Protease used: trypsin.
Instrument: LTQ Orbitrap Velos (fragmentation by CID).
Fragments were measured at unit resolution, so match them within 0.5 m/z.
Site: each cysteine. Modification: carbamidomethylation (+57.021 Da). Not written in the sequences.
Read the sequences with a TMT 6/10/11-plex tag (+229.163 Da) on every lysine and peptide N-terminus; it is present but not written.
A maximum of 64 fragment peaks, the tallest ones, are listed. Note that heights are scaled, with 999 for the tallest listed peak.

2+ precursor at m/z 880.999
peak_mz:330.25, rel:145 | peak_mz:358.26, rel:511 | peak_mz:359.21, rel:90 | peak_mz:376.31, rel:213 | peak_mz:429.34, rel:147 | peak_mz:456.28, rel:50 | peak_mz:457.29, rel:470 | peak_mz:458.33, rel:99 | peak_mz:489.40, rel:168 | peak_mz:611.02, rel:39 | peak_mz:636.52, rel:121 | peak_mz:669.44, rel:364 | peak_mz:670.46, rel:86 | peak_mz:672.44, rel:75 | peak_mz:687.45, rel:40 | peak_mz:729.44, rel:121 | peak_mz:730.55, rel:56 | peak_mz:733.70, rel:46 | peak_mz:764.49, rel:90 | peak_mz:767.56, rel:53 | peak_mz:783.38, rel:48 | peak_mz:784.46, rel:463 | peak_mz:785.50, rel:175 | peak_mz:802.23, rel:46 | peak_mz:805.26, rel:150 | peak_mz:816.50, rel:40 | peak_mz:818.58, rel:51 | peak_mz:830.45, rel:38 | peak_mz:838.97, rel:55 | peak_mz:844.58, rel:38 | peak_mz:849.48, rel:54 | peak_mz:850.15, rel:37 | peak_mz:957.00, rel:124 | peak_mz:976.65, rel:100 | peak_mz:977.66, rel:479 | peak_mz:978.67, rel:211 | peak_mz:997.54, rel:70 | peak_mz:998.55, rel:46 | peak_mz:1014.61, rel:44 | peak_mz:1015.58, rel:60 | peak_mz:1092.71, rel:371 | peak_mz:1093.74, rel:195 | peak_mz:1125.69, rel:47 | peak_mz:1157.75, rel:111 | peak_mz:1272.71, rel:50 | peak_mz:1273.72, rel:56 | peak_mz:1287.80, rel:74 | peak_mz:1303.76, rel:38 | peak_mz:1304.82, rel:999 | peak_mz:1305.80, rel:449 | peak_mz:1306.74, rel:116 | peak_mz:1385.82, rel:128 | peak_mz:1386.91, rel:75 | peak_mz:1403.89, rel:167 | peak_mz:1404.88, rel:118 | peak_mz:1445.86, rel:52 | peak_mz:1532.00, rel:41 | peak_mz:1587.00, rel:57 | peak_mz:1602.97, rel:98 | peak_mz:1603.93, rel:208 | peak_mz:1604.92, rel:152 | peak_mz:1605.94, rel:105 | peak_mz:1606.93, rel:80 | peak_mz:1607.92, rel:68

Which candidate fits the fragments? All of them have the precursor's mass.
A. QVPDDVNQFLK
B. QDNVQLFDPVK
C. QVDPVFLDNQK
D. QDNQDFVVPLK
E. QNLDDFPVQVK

Candidate A. The counts of b and y ions that match are 16 for A, 5 for B, 9 for C, 9 for D and 4 for E.

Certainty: very strong
Peak labels:
mz,ion
330.25,a1
358.26,b1
359.21,b1 isotope
376.31,y1
429.34,a2
457.29,b2
458.33,b2 isotope
489.40,y2
636.52,y3
669.44,b4
670.46,b4 isotope
764.49,y4
767.56,b5-NH3
784.46,b5
785.50,b5 isotope
977.66,y6
978.67,y6 isotope
997.54,b7
998.55,b7 isotope
1092.71,y7
1093.74,y7 isotope
1125.69,b8
1272.71,b9
1287.80,y9-NH3
1304.82,y9
1305.80,y9 isotope
1385.82,b10
1386.91,b10 isotope
1403.89,y10
1404.88,y10 isotope